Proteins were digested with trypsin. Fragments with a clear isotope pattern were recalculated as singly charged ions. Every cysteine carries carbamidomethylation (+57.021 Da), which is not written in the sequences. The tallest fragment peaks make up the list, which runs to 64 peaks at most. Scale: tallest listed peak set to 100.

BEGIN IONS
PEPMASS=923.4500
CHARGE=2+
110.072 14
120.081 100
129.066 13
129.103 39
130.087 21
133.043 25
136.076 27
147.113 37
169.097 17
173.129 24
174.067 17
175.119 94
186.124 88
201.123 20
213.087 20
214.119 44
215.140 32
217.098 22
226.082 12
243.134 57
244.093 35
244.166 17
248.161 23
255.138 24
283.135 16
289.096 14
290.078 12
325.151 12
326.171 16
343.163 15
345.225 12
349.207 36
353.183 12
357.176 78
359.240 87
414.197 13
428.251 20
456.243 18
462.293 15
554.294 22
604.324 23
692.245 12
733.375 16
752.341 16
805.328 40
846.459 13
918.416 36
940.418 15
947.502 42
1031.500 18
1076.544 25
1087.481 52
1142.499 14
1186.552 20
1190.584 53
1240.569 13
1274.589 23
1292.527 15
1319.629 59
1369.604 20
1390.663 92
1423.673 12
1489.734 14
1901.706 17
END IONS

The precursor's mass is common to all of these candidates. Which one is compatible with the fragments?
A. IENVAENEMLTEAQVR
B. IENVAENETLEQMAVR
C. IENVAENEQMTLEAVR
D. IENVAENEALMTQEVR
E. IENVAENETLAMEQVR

B, IENVAENETLEQMAVR. A count of matched b and y ions gives 10 for A, 14 for B, 11 for C, 10 for D and 12 for E.

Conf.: 0.99
Interpreted peaks: 175.119 = y1, 215.140 = a2, 243.134 = b2, 325.151 = int(ENV-H2O), 343.163 = int(ENV), 345.225 = y3, 357.176 = b3, 414.197 = int(ENVA), 428.251 = a4, 456.243 = b4, 604.324 = y5, 733.375 = y6, 846.459 = y7, 947.502 = y8, 1076.544 = y9, 1190.584 = y10, 1319.629 = y11, 1390.663 = y12, 1489.734 = y13